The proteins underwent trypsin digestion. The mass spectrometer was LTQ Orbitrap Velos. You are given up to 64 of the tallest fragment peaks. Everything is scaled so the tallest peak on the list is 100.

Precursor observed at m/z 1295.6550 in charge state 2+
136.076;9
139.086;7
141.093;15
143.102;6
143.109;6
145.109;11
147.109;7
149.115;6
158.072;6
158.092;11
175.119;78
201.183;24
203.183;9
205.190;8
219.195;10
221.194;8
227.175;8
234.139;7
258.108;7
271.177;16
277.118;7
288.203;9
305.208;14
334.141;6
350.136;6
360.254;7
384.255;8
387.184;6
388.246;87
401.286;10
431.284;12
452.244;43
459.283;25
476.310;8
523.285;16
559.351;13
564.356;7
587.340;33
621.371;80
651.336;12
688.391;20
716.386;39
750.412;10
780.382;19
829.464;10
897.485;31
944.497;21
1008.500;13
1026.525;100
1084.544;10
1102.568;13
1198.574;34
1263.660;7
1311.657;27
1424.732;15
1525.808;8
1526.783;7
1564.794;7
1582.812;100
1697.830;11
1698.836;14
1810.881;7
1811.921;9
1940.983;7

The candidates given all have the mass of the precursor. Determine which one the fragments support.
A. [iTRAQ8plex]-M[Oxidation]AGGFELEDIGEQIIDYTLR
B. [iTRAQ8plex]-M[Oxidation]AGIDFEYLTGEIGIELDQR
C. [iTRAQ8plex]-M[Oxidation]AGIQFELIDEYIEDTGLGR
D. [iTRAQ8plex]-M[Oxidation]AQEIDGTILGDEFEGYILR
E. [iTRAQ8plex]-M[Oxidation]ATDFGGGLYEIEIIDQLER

D, sequence [iTRAQ8plex]-M[Oxidation]AQEIDGTILGDEFEGYILR.

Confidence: near certain, 99%
Fragment matches: y1+ +R 175.119; y2+ +L 288.203; y3+ +I 401.286; y4+ +Y 564.356; y5+ +G 621.371; y6+ +E 750.412; y7+ +F 897.485; y8+ +E 1026.525; y10+ +GD 1198.574; y11+ +L 1311.657; y12+ +I 1424.732; y13+ +T 1525.808; y14+ +G 1582.812; y15+ +D 1697.830; b1+ +[iTRAQ8plex]-M[Oxidation] 452.244; b2+ +A 523.285; b3+ +Q 651.336; b4+ +E 780.382; b6+ +ID 1008.500; b12+ 1564.794; y1-NH3+ 158.092; y2-NH3+ 271.177; y3-NH3+ 384.255; b2-CH4SO+ 459.283; b4-CH4SO+ 716.386; b6-CH4SO+ 944.497; b8-CH4SO+ 1102.568; p-CH4SO++ 1263.660; internal IL 227.175; internal QE 258.108; internal EF 277.118; internal FEG 334.141; internal EGY 350.136; internal IDGT 387.184; Y immonium 136.076; y15+ 13C 1698.836